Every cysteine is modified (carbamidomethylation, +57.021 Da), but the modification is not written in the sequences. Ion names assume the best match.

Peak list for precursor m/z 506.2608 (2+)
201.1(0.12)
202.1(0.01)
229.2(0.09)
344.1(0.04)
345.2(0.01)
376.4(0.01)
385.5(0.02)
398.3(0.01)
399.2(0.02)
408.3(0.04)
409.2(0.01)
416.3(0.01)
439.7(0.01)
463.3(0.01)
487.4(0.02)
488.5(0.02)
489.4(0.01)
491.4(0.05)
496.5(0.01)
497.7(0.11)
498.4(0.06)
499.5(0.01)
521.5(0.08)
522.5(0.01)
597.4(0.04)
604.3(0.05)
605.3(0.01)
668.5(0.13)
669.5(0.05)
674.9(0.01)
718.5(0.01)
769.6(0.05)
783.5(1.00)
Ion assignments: 408.3 y3; 783.5 y6; 229.2 b2; 604.3 b5; 201.1 a2; 497.7 precursor-H2O²⁺; 409.2 y3+i; 605.3 b5+i
Ranking: {"IDFIDNFK": "95%"}
Modifications: none
Theoretical neutral mass: 1010.5073 Da
Precursor error: -0.2 ppm
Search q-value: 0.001
Protein match: EDD, DegV family domain protein (TS59_0755, A0AAE2EHU8)
Order not fixed by the main ion series: I1-D2, F3-D5, N6-K8

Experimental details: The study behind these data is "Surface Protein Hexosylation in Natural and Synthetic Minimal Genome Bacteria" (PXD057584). Organisms in this study: Mycoplasmoides genitalium G37 and Mycoplasma mycoides subsp. capri str. GM12. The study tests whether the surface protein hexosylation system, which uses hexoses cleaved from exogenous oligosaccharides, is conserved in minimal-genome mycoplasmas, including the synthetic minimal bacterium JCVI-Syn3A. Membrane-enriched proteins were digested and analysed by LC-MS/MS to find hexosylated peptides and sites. Stationary-phase cells grown in SP4 with maltose, PBS-washed, osmotically lysed, membranes pelleted at 36,000 x g; Rapigest, reduction/alkylation, trypsin/Lys-C digest, C18 cleanup; nanoLC C18 on Orbitrap Velos Pro, top-18 CID DDA. Conditions of this sample: strain: JCVI-Syn3A; material: membrane-enriched cell fraction; genotype: synthetic minimal genome; medium: SP4 medium with 3 mg/mL maltose; time: stationary phase; extract: trypsin/Lys-C digest, C18 cleanup. Enzymatic digestion was performed using trypsin. Spectrometer: LTQ Orbitrap Velos Pro. Fragment tolerance: 0.5 m/z.